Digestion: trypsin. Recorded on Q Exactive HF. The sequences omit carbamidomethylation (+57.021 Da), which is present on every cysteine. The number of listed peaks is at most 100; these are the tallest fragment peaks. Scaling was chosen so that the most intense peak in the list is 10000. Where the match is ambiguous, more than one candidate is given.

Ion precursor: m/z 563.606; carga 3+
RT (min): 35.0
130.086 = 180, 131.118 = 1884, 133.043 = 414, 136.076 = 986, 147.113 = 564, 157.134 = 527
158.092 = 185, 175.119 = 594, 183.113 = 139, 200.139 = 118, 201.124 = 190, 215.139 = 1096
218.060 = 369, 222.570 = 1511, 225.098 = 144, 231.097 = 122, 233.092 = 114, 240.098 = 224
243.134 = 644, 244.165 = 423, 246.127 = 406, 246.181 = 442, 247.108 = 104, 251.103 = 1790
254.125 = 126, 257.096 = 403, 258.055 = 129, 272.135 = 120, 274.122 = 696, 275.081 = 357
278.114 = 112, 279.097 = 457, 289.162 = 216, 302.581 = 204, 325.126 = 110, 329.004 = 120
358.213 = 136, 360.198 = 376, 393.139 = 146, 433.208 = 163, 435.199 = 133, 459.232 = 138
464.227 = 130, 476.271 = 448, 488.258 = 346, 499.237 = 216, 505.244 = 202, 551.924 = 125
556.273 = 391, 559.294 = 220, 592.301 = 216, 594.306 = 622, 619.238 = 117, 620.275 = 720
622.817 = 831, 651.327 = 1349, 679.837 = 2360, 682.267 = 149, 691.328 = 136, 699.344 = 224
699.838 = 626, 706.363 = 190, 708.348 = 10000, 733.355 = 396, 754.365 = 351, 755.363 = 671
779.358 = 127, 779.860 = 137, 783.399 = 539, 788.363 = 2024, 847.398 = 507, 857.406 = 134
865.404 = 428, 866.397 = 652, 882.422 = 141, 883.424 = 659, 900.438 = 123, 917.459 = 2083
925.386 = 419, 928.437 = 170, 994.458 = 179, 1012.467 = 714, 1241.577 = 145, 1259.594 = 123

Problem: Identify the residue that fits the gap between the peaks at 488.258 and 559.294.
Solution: The observed gap, 71.036, agrees with the residue mass of alanine (A), 71.037.

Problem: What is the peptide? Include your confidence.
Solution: LCGGGGGGRPNFAQAGGR (firm)

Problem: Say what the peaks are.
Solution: y(1) (175.12); y(3) (289.16); y(4) (360.20); y(5) (488.26); y(6) (559.29); y(7) (706.36); y(9) (917.46); y(9)++ (459.23); y(12)++ (594.31); y(13)++ (622.82); y(14)++ (651.33); y(15)++ (679.84); y(16)++ (708.35); y(17)++ (788.36); b(2) (274.12); y(1)-NH3 (158.09); y(3)-NH3 (272.14); y(9)-NH3 (900.44); y(16)-NH3++ (699.84); a(2) (246.13); int. CG (218.06); int. CGG (275.08); immonium C(cam) (133.04)

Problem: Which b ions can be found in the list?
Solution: b2.

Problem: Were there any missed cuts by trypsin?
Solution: No.